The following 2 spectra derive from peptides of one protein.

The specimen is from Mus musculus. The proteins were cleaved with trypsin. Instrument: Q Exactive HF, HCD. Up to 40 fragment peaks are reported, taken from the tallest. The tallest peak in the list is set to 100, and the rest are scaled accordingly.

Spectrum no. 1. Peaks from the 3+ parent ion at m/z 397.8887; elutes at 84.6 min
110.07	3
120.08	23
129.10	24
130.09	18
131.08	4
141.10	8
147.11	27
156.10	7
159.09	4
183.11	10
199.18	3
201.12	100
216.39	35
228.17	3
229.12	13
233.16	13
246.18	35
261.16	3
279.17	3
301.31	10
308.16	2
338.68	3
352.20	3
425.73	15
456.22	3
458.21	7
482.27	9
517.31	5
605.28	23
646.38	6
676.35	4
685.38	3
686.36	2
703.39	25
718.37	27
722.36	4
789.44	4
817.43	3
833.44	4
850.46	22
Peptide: DLIFWRDVK
P(correct): 99%
Marked peaks: F immonium (120.08), y(1)-H2O (129.10), y(1)-NH3 (130.09), y(1) (147.11), W immonium (159.09), a(2) (201.12), y(2)-H2O (228.17), b(2) (229.12), int(IF-CO) (233.16), y(2) (246.18), int(IF) (261.16), y(5)++ (352.20), y(6)++ (425.73), int(WRD) (458.21), y(7)++ (482.27), y(4) (517.31), int(FWRD) (605.28), y(5)-H2O (685.38), y(5)-NH3 (686.36), y(5) (703.39), y(6) (850.46)

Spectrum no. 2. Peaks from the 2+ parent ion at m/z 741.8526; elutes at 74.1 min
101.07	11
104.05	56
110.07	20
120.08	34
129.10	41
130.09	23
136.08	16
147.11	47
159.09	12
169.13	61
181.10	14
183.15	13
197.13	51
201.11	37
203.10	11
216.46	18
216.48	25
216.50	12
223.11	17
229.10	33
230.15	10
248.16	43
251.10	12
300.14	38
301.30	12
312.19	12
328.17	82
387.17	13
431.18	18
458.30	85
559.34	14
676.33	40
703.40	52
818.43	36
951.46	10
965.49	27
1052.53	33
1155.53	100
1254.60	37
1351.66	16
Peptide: MPVCSFN[Deamidated]GSTPITK
P(correct): 99%
Marked peaks: M immonium (104.05), F immonium (120.08), y(1)-H2O (129.10), y(1)-NH3 (130.09), y(1) (147.11), int(PV-CO) (169.13), int(PV) (197.13), a(2) (201.11), b(2) (229.10), y(2)-H2O (230.15), y(2) (248.16), int(PVC) (300.14), int(TPI) (312.19), b(3) (328.17), int(PVCS) (387.17), b(4) (431.18), y(4) (458.30), y(5) (559.34), y(13)++ (676.33), y(7) (703.40), y(8) (818.43), y(9) (965.49), y(10) (1052.53), y(11) (1155.53), y(12) (1254.60), y(13) (1351.66)

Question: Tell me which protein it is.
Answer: Reticulon-3 (Rtn3, Q9ES97).

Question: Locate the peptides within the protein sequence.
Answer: MPVCSFNGSTPITK (373-386), DLIFWRDVK (778-786).

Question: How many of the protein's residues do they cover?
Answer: The peptides include 23 of the 964 residues of the protein (2%).